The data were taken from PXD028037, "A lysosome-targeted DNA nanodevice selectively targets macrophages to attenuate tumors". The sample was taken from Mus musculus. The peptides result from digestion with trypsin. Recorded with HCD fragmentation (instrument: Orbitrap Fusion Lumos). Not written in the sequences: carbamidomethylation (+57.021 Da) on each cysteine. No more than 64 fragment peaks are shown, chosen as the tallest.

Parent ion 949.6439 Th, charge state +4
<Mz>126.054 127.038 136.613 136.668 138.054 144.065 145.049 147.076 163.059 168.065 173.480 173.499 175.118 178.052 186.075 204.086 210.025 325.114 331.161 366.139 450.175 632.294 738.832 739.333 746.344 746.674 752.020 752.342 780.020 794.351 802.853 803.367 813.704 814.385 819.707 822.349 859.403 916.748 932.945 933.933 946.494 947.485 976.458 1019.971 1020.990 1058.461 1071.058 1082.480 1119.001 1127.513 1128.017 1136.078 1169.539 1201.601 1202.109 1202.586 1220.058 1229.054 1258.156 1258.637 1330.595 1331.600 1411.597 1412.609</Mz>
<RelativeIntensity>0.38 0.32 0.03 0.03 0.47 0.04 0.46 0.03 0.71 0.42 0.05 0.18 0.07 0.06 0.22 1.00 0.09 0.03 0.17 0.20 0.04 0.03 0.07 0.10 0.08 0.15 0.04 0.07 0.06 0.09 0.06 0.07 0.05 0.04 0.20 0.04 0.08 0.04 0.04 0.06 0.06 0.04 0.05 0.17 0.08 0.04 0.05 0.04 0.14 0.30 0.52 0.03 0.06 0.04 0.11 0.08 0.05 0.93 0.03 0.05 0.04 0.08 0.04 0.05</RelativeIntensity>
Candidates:
1. TN[+1540.5285]SSFIQGFVDHVKEDCDR via the M+1 peak: 90%
Calculated mass: 3793.5406 Da; Share of listed intensity explained: 56%; Protein: Prosaposin (Psap, Q61207); Location: 213-231; Species: Mus musculus; Order taken from the database: T1-N2, G8-D11, H12-V13, K14-D16, C17-D18
Fragment ions: 138.054 (ox HexNAc fragment), 144.065 (ox HexNAc fragment), 168.065 (ox HexNAc-2H2O), 175.118 (y1+), 186.075 (ox HexNAc-H2O), 204.086 (ox HexNAc), 366.139 (ox HexHexNAc), 450.175 (y3+), 632.294 (b6-H2O+), 738.832 (y12++), 739.333 (y12++ M+1), 752.020 (Y0+++), 794.351 (y13-NH3++), 802.853 (y13++), 819.707 (Y1+++), 822.349 (y6+), 859.403 (y14++), 932.945 (y15++), 976.458 (y16++), 1019.971 (y17++), 1058.461 (y8+), 1127.513 (Y0++), 1128.017 (Y0++ M+1), 1229.054 (Y1++), 1330.595 (Y2++), 1411.597 (Y3++)